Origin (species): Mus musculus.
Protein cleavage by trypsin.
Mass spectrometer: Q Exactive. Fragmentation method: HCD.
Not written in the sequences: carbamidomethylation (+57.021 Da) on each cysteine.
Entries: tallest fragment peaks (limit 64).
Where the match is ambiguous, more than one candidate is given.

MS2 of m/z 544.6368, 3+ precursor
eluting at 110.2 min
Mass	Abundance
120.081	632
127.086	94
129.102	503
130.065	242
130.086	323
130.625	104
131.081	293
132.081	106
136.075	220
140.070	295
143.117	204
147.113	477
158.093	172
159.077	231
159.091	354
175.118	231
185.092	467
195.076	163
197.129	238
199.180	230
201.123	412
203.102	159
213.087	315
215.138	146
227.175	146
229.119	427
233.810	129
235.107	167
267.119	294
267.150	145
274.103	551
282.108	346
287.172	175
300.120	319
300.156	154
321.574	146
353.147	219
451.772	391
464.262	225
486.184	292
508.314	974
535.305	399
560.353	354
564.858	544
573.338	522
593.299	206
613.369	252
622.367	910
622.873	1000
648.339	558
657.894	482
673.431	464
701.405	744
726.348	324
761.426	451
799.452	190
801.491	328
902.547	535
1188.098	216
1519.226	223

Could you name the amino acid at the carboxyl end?
Lysine [K].

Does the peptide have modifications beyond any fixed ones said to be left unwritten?
No.

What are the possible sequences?
#1 ETSADILTQIGRSLK, 0.99

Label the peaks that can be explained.
| m/z | ion |
|---|---|
| 622.873 | y11++ isotope |
| 508.314 | y9++ |
| 622.367 | y11++ |
| 701.405 | y13++ |
| 274.103 | internal SAD |
| 564.858 | y10++ |
| 902.547 | y8+ |
| 129.102 | y1-H2O+ |
| 657.894 | y12++ |
| 147.113 | y1+ |
| 673.431 | y6+ |
| 451.772 | y8++ |
| 560.353 | y5+ |
| 801.491 | y7+ |
| 130.086 | y1-NH3+ |
| 300.120 | b3-H2O+ |
| 213.087 | b2-H2O+ |
| 486.184 | b5-H2O+ |
| 613.369 | y11-H2O++ |
| 203.102 | a2+ |
| 300.156 | internal ADI |